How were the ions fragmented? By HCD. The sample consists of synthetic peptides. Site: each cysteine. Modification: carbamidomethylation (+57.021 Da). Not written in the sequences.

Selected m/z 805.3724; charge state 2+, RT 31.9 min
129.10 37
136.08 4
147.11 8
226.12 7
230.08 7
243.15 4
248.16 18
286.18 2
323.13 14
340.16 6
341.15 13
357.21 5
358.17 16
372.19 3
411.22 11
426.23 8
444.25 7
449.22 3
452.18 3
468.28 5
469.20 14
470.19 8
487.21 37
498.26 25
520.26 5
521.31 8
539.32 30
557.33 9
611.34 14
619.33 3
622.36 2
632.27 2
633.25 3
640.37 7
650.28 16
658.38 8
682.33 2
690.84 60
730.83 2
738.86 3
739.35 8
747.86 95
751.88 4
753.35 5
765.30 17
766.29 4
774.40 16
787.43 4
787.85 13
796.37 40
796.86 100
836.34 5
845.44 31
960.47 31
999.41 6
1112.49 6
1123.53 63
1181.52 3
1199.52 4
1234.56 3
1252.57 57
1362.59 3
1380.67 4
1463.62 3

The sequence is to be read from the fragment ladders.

In neutral form, the 2+ precursor at m/z 805.3724 has a mass of 1608.730 Da.

From the C-terminus, the y series, with water plus one proton (19.018) as its origin:
y1 147.11: +128.09 = K
y2 248.16: +101.05 = T
y3 411.22: +163.06 = Y
y4 498.26: +87.04 = S
y5 611.34: +113.08 = L/I
y6 774.40: +163.06 = Y
y7 845.44: +71.04 = A
y8 960.47: +115.03 = D
y9 1123.53: +163.06 = Y
y10 1252.57: +129.04 = E
y11 1380.67: +128.10 = K
Gap from the last y ion to MH+: 229.07 = a gap that could be D + N

b ladder, read from the N-terminal end, beginning with a proton (1.007):
b2 230.08: +229.07 = a gap that could be D + N
b3 358.17: +128.09 = K
b4 487.21: +129.04 = E
b5 650.28: +163.07 = Y
b6 765.30: +115.02 = D
b7 836.34: +71.04 = A
b8 999.41: +163.07 = Y
b9 1112.49: +113.08 = L/I
b10 1199.52: +87.03 = S
b11 1362.59: +163.07 = Y
b12 1463.62: +101.03 = T
Final b -> MH+ less water: 128.11 = K

These steps get as far as [229.07 Da]KEYDAYLSYTK, leaving the gaps open. L is written for L/I.

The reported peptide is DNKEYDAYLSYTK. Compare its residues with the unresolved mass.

229.07 Da is DN, whose residues add up to 229.070.
Total: 1608.731 Da calculated, 1608.730 Da from the precursor.

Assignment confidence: very high
Assigned peaks:
m/z 129.10: y1-H2O
m/z 136.08: imm. Y
m/z 147.11: y1
m/z 230.08: b2
m/z 243.15: internal-NK
m/z 248.16: y2
m/z 340.16: b3-H2O
m/z 341.15: b3-NH3
m/z 358.17: b3
m/z 372.19: internal-NKE
m/z 411.22: y3
m/z 469.20: b4-H2O
m/z 470.19: b4-NH3
m/z 487.21: b4
m/z 498.26: y4
m/z 611.34: y5
m/z 632.27: b5-H2O
m/z 633.25: b5-NH3
m/z 650.28: b5
m/z 682.33: y11-NH3^2
m/z 690.84: y11^2
m/z 738.86: y12-H2O^2
m/z 739.35: y12-NH3^2
m/z 747.86: y12^2
m/z 765.30: b6
m/z 774.40: y6
m/z 796.37: prec-H2O^2
m/z 796.86: prec-NH3^2
m/z 836.34: b7
m/z 845.44: y7
m/z 960.47: y8
m/z 999.41: b8
m/z 1112.49: b9
m/z 1123.53: y9
m/z 1181.52: b10-H2O
m/z 1199.52: b10
m/z 1234.56: y10-H2O
m/z 1252.57: y10
m/z 1362.59: b11
m/z 1380.67: y11
m/z 1463.62: b12